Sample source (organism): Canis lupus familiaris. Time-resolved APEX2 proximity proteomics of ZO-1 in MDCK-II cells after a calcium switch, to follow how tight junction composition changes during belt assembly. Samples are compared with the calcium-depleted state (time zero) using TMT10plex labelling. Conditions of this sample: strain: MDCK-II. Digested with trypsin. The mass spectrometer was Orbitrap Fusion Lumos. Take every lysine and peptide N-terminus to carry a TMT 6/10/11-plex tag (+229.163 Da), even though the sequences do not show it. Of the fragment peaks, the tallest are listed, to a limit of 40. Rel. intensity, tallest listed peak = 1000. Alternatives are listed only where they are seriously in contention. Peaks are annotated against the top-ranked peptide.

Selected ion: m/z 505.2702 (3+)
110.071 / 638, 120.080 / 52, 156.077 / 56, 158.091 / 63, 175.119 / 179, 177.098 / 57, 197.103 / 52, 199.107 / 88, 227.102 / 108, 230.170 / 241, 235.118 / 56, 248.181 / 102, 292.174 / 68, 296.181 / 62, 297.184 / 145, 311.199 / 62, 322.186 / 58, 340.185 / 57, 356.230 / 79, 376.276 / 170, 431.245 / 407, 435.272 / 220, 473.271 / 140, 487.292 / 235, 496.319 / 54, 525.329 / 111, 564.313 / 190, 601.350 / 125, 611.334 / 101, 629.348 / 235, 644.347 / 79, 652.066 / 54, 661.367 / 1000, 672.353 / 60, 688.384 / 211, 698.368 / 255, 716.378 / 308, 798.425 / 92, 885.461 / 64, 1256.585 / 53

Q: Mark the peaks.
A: 175.119 -> y1 | 322.186 -> y2 | 435.272 -> y3 | 564.313 -> y4 | 661.367 -> y5 | 798.425 -> y6 | 885.461 -> y7 | 431.245 -> b3 | 629.348 -> b5 | 716.378 -> b6 | 158.091 -> y1-NH3 | 644.347 -> y5-NH3 | 611.334 -> b5-H2O | 698.368 -> b6-H2O | 601.350 -> a5 | 688.384 -> a6 | 199.107 -> internal-PT | 227.102 -> internal-PE | 235.118 -> internal-HP | 340.185 -> internal-PEL | 110.071 -> immonium H | 120.080 -> immonium F | 230.170 -> whole tag

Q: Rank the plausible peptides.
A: SGGPTSHPELFR
Certainty: 99%

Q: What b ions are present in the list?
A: b3, b5 and b6.